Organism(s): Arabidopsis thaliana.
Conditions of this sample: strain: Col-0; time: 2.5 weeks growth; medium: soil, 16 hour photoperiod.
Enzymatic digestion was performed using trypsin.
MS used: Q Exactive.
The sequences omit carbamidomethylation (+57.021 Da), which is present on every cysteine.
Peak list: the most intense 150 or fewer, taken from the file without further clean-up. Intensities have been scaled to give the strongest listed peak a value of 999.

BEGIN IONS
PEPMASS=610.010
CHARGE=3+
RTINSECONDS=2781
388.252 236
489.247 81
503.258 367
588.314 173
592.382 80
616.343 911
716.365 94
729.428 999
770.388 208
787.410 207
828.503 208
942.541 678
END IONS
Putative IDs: {"FNLNVQAVNVLLDNVR": "very strong"}
Mods: none
Elemental formula: C81H134N24O24
Calculated monoisotopic mass: 1827.0003 Da
Explained intensity: 90%
Bond coverage: 8 of 15
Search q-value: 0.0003
Measured neutral mass: 1827.008 Da
Order taken from the database: F1-N4, Q6-A7, D13-R16
Fragment annotation:
mz,ion
489.247,b4
503.258,y4
588.314,b5
616.343,y5
729.428,y6
770.388,b7-NH3
787.410,b7
828.503,y7
942.541,y8